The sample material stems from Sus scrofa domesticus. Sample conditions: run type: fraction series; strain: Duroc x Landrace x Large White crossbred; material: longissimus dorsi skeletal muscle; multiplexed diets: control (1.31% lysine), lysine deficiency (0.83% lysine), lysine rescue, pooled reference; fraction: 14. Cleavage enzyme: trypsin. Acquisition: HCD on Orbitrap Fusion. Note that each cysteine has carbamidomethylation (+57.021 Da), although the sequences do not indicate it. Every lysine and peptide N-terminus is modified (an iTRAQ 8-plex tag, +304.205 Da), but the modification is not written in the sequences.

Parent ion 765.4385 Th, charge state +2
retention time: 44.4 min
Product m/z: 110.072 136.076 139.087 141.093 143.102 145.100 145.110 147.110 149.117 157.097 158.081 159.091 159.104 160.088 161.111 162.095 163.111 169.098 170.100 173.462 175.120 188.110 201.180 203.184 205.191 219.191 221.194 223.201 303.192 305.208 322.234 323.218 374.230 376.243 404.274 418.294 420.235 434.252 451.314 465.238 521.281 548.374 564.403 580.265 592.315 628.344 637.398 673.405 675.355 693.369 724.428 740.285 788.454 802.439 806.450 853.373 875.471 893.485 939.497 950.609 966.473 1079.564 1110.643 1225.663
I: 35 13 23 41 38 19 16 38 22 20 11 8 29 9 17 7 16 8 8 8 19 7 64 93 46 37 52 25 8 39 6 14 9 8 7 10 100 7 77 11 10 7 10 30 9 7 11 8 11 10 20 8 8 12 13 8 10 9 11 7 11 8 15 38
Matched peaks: y1 +K 451.31; y2 +W 637.40; y3 +S 724.43; y7 1110.64; b1 +N(+0.98) 420.24; b2 +T 521.28; b3 +A 592.32; b4 +T 693.37; b5 +I 806.45; b6 +S 893.49; b7 +W 1079.56; b4-H2O 675.36; b5-H2O 788.45; b6-H2O 875.47; imm W 159.09
Hits:
* N(+0.98)TATISWK | 99%
Modifications: deamidation on N1
Monoisotopic mass: 1528.8711 Da
Mass error: -5.6 ppm
Backbone bonds with an ion: 7 of 7
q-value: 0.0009
Residues whose order the peaks leave open: none